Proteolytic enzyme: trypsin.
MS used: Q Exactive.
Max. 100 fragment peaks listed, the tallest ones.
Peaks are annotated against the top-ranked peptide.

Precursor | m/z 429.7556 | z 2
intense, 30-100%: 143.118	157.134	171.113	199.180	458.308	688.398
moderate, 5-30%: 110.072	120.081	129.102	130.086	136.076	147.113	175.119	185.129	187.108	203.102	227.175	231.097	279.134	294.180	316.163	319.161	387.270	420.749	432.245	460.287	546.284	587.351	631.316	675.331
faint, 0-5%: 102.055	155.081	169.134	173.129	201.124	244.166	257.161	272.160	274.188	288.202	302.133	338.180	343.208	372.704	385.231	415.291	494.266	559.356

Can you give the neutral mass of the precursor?
Using (m/z − 1.00728) × 2, the mass is 857.497 Da.

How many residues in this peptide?
8 amino acid residues.

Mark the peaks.
y1 +R: 175.119
y2 +V: 274.188
y3 +I: 387.270
y4 +A: 458.308
y5 +E: 587.351
y5^2+: 294.180
y6 +T: 688.398
b2 +AV: 171.113
b3 +T: 272.160
y2-NH3: 257.161
y7-H2O^2+: 385.231
a2: 143.118
a3: 244.166
precursor-H2O^2+: 420.749
internal-AI-CO: 157.134
internal-VT-CO: 173.129
internal-AI: 185.129
internal-VT: 201.124
internal-TE-CO: 203.102
internal-TE: 231.097
internal-TEA: 302.133
imm. E: 102.055

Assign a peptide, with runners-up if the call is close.
AVTEAIVR
Chance of being right: 0.99

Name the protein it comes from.
Glutamine synthetase (Glul, P15105), residues 350 to 357 (not unique: other genes encoding it, 1).

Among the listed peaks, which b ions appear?
b2 and b3.

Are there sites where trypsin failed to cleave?
Missed cleavages: none.

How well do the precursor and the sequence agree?
That is an error of -0.5 ppm, since the calculated m/z is 429.7558.